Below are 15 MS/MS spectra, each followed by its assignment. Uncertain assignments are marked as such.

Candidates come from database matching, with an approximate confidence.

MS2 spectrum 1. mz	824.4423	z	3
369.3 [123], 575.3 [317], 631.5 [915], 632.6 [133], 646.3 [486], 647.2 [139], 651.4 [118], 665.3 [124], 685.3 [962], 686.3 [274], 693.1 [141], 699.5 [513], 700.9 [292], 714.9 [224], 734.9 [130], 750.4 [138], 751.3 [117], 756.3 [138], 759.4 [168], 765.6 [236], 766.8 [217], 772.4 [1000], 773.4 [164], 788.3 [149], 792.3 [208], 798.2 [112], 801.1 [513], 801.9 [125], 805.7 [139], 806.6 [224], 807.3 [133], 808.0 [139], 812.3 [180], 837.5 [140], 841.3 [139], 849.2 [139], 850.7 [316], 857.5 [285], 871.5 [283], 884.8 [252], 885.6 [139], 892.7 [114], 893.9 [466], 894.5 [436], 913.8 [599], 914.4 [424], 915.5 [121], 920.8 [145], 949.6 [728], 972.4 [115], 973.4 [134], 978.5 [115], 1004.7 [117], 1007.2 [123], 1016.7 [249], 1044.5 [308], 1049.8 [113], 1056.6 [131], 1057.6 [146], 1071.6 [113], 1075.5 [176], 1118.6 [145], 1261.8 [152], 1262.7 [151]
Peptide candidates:
* KVDLFENGTIAIVEAVSPELGNR (90%)
Neutral mass: 2470.305 Da
Labelled peaks:
772.4: y7
685.3: y6
801.1: b15++
893.9: b17++
850.7: b16++
700.9: b13++
871.5: y8
686.3: y6 13C
765.6: b14++
773.4: y7 13C
734.9: y14++
1007.2: b19++
651.4: b12++
1004.7: b9
1071.6: y10

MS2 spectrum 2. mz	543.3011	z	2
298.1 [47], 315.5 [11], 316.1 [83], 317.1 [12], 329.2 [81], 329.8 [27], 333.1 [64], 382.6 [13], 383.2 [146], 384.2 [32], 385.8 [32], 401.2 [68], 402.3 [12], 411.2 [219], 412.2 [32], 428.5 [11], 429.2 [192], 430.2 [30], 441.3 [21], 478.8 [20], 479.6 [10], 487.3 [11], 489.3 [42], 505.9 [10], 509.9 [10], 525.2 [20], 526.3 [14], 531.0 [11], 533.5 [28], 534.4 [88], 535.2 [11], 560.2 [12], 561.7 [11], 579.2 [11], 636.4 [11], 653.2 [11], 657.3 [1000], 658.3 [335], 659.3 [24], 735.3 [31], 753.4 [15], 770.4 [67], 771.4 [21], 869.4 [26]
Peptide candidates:
* ESVIPAGVSAR (99%)
Neutral mass: 1084.588 Da
Labelled peaks:
657.3: y7
658.3: y7 13C
411.2: b4-H2O
429.2: b4
534.4: prec-H2O++
316.1: b3
329.2: y7++
401.2: a4
770.4: y8
333.1: y3
298.1: b3-H2O
489.3: y5
385.8: y8++
735.3: b8-H2O
430.2: b4 13C
869.4: y9
771.4: y8 13C
478.8: y10++

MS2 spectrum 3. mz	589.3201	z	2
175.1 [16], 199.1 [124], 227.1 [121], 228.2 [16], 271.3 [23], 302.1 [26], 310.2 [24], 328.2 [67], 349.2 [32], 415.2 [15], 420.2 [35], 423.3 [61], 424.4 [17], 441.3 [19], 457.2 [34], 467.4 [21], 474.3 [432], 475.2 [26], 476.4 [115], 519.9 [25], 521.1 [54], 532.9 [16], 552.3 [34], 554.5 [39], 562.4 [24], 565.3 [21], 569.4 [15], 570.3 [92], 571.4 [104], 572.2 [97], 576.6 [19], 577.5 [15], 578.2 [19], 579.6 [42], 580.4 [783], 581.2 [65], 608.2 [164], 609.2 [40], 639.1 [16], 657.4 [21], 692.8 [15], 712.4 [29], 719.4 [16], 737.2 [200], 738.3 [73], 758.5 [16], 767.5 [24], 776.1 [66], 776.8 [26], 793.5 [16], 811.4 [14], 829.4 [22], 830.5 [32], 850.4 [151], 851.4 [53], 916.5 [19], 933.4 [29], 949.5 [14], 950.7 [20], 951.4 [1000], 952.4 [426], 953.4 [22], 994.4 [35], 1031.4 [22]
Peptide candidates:
* LITLESTASDK (99%)
Neutral mass: 1176.626 Da
Labelled peaks:
951.4: y9
580.4: prec-H2O++
952.4: y9 13C
737.2: y7
608.2: y6
850.4: y8
199.1: a2
227.1: b2
476.4: y9++
570.3: b5
738.3: y7 13C
328.2: b3
423.3: b4-H2O
521.1: y5
851.4: y8 13C
609.2: y6 13C
420.2: y4
552.3: b5-H2O
349.2: y3
933.4: y9-H2O
310.2: b3-H2O
829.4: b8
1031.4: b10
657.4: b6
441.3: b4
916.5: b9
424.4: b4-H2O 13C
811.4: b8-H2O

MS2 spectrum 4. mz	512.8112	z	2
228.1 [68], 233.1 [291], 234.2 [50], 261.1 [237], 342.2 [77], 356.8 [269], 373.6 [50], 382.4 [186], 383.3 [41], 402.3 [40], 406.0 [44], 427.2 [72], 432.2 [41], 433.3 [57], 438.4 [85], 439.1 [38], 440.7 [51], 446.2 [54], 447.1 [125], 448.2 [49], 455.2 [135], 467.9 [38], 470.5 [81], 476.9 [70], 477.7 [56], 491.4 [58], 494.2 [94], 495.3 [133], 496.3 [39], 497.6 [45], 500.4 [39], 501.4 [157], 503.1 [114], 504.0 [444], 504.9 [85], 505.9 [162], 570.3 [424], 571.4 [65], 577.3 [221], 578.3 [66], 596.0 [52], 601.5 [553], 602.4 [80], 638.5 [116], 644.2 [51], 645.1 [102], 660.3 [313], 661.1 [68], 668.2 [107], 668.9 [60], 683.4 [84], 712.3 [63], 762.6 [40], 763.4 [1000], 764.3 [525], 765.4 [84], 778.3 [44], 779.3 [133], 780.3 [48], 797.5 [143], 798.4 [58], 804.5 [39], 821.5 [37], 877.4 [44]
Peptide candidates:
* LNNLPGLVGK (90%)
Neutral mass: 1023.608 Da
Labelled peaks:
504.0: prec-H2O++
570.3: y6
797.5: y8
455.2: b4
438.4: b4-NH3
683.4: y7
342.2: b3
427.2: a4
228.1: b2
571.4: y6 13C
798.4: y8 13C
804.5: b8-NH3
821.5: b8

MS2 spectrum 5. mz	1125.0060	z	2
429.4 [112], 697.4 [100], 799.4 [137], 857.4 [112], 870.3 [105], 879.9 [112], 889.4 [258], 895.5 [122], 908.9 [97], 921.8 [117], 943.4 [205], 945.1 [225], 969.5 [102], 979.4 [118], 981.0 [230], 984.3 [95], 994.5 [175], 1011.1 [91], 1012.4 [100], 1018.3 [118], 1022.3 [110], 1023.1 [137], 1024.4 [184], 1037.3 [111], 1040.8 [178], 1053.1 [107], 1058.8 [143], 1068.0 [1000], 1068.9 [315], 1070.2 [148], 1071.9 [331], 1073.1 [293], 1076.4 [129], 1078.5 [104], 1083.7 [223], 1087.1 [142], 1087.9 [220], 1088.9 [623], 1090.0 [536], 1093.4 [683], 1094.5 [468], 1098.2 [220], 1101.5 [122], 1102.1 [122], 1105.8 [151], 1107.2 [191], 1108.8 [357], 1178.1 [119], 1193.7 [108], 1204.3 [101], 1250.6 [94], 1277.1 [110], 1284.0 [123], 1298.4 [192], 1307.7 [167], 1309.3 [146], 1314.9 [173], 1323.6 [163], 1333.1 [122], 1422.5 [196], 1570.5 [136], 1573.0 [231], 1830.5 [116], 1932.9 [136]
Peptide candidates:
* DPTDQTGIDNFM[+15.9949]VHELDGTK (60%)
Neutral mass: 2247.997 Da
Labelled peaks:
943.4: b9
799.4: y7
1570.5: b14-NH3
429.4: b4
1204.3: b11
697.4: b7-H2O

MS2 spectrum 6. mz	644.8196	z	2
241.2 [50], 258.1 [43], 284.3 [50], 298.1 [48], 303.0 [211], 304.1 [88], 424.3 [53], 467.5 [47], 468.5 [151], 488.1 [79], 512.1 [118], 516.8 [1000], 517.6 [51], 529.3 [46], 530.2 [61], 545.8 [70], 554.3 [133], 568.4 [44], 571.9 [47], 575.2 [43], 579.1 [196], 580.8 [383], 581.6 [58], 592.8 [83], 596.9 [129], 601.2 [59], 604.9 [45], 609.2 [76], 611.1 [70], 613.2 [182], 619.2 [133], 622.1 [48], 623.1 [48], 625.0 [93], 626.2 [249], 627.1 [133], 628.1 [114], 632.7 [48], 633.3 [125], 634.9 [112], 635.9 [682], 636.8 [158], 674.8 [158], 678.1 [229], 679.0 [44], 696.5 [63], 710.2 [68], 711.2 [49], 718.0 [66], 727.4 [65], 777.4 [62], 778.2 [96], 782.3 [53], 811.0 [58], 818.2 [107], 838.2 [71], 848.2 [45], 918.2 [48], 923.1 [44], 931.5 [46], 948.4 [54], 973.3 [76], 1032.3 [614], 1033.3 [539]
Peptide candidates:
* GAQPSAVVQEM[+15.9949]R (99%)
Neutral mass: 1287.625 Da
Labelled peaks:
516.8: y9++
635.9: prec-H2O++
1032.3: y9
580.8: y10++
678.1: y5
579.1: y4
468.5: y8++
512.1: b6
838.2: b9
611.1: b7
710.2: b8
777.4: y6
918.2: y8-NH3
848.2: y7
679.0: y5 13C

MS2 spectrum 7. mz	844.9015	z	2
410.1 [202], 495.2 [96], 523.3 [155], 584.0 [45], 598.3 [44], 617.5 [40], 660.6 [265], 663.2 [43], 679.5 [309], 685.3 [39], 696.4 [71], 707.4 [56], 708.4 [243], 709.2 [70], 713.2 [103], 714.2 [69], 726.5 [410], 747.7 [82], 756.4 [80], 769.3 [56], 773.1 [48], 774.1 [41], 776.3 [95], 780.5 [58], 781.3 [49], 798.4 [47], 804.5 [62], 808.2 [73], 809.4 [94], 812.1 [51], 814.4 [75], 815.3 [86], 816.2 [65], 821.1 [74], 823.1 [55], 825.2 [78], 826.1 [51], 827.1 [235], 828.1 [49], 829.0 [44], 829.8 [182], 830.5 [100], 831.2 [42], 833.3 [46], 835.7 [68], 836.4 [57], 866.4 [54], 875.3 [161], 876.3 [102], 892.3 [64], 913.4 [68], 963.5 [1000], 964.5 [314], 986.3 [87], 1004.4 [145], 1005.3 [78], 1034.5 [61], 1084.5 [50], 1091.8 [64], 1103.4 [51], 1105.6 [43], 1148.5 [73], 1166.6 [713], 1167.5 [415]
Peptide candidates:
* M[+15.9949]DFIPGVDGPSEGVPR (90%)
Neutral mass: 1687.788 Da
Labelled peaks:
1166.6: y12
1167.5: y12 13C
410.1: b3
523.3: b4
495.2: a4
776.3: b7
1148.5: y12-H2O
913.4: y9
780.5: y8-H2O
798.4: y8

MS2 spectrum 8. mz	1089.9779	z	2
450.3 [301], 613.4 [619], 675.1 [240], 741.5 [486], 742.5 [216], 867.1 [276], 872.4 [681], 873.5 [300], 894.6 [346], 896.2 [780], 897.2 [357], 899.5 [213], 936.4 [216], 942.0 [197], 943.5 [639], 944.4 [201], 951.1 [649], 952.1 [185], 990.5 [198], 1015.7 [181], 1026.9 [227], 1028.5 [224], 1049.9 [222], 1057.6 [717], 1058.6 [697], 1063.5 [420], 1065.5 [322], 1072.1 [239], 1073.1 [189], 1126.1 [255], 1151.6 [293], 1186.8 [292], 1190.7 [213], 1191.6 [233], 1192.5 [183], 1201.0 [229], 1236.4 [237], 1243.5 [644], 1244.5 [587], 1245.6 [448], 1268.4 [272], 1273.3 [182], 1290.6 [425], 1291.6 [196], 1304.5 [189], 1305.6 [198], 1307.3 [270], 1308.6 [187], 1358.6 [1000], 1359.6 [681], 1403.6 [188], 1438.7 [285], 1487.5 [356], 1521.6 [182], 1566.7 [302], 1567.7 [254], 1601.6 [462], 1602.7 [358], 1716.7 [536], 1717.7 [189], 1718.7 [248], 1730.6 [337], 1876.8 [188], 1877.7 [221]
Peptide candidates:
* FMLADNEDGENAMQYFGVK (99%)
Neutral mass: 2177.941 Da
Labelled peaks:
1358.6: y12
1057.6: y9
872.4: y7
1359.6: y12 13C
951.1: y17++
1243.5: y11
943.5: y8
613.4: y5
1244.5: y11 13C
1716.7: y15
741.5: y6
1601.6: y14
1602.7: y14 13C
1487.5: y13
894.6: y16++
1566.7: b14
450.3: y4
873.5: y7 13C
1438.7: b13
1567.7: b14 13C
1236.4: b11
1877.7: b16 13C
742.5: y6 13C
936.4: b8
944.4: y8 13C
942.0: y17-H2O++
1717.7: y15 13C
1876.8: b16

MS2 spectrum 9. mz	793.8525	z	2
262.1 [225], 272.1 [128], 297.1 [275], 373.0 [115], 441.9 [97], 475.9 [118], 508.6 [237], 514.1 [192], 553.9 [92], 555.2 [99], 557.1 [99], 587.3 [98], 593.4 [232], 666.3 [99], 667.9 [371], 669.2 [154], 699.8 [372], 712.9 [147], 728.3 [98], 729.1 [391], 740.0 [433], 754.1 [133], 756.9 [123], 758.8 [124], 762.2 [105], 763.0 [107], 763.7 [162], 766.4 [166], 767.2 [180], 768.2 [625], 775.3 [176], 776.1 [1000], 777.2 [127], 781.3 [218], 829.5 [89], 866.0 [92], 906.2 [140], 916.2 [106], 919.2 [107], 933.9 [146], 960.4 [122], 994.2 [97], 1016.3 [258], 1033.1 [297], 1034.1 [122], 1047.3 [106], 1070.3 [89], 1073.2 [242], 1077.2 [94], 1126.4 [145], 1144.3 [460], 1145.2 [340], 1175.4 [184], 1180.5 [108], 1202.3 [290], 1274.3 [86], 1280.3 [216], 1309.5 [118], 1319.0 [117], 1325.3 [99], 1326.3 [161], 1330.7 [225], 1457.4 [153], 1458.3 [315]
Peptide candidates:
* KGQEPTNYDYEDK (99%)
Neutral mass: 1585.690 Da
Labelled peaks:
1144.3: y9
1145.2: y9 13C
1458.3: y12
1033.1: b9
297.1: b3-NH3
1016.3: b9-NH3
262.1: y2
669.2: y5
1126.4: y9-H2O
1034.1: b9 13C
373.0: y3-H2O
1047.3: y8
1325.3: b11
553.9: y4

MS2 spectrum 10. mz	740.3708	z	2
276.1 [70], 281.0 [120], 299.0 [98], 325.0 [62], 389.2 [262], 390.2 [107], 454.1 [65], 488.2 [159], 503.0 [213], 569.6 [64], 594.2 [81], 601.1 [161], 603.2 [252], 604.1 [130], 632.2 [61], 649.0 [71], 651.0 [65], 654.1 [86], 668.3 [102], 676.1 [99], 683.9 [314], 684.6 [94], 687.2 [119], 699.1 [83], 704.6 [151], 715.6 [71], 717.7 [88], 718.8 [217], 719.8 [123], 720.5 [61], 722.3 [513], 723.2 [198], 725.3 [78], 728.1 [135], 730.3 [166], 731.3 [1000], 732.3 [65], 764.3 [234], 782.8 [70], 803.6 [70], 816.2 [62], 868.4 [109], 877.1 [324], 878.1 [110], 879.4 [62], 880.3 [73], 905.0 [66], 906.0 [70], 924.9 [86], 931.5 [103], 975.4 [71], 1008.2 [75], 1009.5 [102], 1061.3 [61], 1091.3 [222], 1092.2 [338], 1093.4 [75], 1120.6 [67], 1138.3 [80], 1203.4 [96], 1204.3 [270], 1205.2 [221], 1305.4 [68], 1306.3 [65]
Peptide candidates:
* [+42.0106]-AAGTEEYLDVLTR (99%)
Neutral mass: 1478.727 Da
Labelled peaks:
731.3: prec-H2O++
877.1: b8
683.9: y12++
1204.3: b11
389.2: y3
603.2: y5
764.3: b7
1091.3: b10
1205.2: b11 13C
601.1: b6
488.2: y4
604.1: y5 13C
878.1: b8 13C
276.1: y2
1305.4: b12
1120.6: y9-NH3
454.1: b5-H2O
1306.3: b12 13C
879.4: y7
325.0: b4-H2O

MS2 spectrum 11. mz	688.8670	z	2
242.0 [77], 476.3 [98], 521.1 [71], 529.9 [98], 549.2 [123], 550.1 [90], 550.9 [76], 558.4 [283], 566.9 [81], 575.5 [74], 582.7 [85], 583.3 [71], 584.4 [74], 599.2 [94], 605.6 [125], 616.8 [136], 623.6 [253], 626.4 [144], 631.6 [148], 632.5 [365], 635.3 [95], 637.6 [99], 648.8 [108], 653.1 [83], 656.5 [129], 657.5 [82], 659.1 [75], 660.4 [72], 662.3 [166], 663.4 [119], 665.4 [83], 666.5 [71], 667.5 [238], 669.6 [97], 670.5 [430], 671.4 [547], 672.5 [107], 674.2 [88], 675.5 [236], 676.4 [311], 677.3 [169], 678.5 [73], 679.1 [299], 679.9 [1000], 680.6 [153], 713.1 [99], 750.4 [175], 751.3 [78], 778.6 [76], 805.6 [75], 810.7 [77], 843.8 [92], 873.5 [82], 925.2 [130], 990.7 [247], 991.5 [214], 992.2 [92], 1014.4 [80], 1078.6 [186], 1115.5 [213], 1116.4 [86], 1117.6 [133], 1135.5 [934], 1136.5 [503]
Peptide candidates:
* IQGSSDLSILSEK (99%)
Neutral mass: 1375.719 Da
Labelled peaks:
679.9: prec-H2O++
1135.5: y11
1136.5: y11 13C
632.5: y12++
676.4: y6
1078.6: y10
677.3: y6 13C
1117.6: y11-H2O
476.3: y4
1014.4: b10
242.0: b2

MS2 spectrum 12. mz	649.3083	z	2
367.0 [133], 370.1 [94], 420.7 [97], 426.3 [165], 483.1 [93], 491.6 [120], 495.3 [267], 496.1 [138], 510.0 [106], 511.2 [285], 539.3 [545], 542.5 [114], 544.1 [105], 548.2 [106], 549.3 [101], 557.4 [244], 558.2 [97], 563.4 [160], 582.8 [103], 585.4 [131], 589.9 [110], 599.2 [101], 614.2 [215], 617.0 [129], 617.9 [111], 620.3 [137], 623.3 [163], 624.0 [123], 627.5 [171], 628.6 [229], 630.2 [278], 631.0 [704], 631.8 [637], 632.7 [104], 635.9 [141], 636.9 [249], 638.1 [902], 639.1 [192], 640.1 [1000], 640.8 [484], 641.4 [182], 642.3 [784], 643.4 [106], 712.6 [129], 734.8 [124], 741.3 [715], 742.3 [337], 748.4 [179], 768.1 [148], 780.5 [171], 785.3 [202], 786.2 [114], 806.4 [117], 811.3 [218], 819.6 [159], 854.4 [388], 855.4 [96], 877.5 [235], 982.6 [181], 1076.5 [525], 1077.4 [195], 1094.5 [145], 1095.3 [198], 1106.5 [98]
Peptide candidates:
* EGEQIVM[+15.9949]QYGK (99%)
Neutral mass: 1296.602 Da
Labelled peaks:
640.1: prec-H2O++
642.3: y5
741.3: y6
539.3: b5-H2O
1076.5: b9-H2O
854.4: y7
742.3: y6 13C
495.3: y4
557.4: b5
785.3: b7-H2O
982.6: y8
1094.5: b9
786.2: b7-H2O 13C
643.4: y5 13C
558.2: b5 13C
855.4: y7 13C

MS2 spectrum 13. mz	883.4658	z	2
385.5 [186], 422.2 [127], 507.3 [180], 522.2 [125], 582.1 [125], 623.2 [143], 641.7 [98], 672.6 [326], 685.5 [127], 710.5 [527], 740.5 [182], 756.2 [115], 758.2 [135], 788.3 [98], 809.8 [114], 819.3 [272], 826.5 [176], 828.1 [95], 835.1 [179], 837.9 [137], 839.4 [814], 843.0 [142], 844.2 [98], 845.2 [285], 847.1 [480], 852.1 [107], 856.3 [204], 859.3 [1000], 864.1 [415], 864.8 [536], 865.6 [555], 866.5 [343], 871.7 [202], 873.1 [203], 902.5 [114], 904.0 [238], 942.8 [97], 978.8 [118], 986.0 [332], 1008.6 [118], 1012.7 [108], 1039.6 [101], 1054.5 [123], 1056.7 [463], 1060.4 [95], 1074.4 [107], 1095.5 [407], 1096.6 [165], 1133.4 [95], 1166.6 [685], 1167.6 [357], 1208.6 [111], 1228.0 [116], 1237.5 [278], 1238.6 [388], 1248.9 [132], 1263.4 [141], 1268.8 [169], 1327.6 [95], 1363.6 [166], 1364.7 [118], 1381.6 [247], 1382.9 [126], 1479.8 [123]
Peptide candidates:
* SAQEIAASNLASTHPIR (99%)
Neutral mass: 1764.917 Da
Labelled peaks:
1166.6: y11
710.5: y6
1056.7: b11
1095.5: y10
1167.6: y11 13C
1237.5: y12
1381.6: b14
385.5: y3
1363.6: b14-H2O
1096.6: y10 13C
623.2: y5
522.2: y4
1479.8: y14
1008.6: y9
1039.6: b11-NH3

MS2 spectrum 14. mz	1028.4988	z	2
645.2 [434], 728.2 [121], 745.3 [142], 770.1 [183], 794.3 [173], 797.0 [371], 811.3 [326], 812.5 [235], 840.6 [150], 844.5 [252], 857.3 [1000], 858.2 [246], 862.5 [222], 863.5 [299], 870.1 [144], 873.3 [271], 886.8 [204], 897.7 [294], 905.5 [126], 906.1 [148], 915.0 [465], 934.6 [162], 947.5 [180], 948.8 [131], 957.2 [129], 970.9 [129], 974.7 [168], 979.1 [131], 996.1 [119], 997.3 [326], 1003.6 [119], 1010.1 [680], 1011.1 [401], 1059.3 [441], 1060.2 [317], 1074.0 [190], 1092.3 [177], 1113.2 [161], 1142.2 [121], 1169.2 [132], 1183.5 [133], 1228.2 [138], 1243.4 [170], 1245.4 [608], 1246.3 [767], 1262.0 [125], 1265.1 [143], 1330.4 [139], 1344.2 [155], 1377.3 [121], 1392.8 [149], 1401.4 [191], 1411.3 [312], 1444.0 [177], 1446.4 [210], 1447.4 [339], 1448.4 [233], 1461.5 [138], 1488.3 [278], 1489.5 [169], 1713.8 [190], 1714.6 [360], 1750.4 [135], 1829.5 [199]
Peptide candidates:
* VQDPQSGVWWEVLDQGGR (99%)
Neutral mass: 2054.983 Da
Labelled peaks:
857.3: y15++
1245.4: y10
915.0: y16++
1059.3: y9
645.2: y6
997.3: b9
811.3: b8
1060.2: y9 13C
873.3: y8
1401.4: y12
1713.8: y15
794.3: b8-NH3
1183.5: b10

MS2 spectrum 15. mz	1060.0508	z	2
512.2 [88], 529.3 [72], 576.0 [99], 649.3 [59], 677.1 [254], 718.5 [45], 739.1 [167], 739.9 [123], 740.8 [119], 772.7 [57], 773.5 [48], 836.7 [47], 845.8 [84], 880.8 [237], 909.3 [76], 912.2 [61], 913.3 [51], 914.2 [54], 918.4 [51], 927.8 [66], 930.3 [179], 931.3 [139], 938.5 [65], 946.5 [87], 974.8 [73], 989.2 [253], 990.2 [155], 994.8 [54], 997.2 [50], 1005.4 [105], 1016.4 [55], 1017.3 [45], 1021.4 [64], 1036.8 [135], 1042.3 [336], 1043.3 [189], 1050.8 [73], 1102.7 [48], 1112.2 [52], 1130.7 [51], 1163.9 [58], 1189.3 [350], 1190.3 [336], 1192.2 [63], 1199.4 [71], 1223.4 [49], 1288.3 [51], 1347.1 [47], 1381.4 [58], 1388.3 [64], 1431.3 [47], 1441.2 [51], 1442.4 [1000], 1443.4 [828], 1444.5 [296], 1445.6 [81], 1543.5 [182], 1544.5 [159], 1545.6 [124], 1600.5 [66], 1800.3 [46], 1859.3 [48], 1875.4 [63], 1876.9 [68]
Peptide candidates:
* DIEAFTPGVSISYPILGDPK (90%)
Neutral mass: 2118.087 Da
Labelled peaks:
1442.4: y14
1443.4: y14 13C
1189.3: y11
677.1: b6
989.2: y9
1543.5: y15
930.3: b9
739.1: y7
1544.5: y15 13C
990.2: y9 13C
576.0: b5
845.8: y16++
1050.8: prec-H2O++
1199.4: b12-H2O
912.2: b9-H2O
1112.2: b11-H2O
1288.3: y12

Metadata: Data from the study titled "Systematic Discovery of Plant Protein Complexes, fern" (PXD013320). The origin of the sample is Ceratopteris richardii. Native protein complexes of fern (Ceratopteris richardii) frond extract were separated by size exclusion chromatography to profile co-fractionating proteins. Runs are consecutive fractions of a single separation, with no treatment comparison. Digestion enzyme: trypsin. MS used: Orbitrap Fusion. Low-resolution MS/MS; allow 0.5 m/z on fragment masses.